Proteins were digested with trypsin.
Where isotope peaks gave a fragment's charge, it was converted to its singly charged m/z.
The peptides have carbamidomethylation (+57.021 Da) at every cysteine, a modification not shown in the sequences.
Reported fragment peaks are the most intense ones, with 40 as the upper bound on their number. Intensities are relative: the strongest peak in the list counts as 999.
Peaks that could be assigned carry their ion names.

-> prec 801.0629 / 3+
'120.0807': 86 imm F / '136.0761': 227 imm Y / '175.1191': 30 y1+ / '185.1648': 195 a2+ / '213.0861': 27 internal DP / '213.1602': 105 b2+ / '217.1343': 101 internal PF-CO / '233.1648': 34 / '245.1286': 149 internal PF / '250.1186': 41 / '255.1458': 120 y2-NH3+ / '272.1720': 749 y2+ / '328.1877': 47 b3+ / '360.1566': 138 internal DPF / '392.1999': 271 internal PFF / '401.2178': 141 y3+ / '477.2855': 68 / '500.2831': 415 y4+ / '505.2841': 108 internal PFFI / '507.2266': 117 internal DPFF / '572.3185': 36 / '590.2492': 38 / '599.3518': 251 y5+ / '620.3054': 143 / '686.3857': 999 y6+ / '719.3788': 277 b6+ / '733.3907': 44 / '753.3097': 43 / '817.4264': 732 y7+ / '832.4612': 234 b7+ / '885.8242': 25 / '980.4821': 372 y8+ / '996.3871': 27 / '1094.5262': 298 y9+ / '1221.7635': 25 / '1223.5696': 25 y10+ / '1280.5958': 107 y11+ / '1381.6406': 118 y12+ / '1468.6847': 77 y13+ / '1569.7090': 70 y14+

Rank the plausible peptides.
{"IVDPFFITSTGENYMSVVEPR": 0.99}

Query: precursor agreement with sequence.
Theory gives m/z 801.0630; the error is then -0.1 ppm.

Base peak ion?
The signal at m/z 686.3857 corresponds to y6+, namely the last 6 residues (SVVEPR), charge 1+.

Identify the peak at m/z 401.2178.
The identity of the m/z 401.2178 peak is y3+: the last 3 residues (EPR), charge 1+.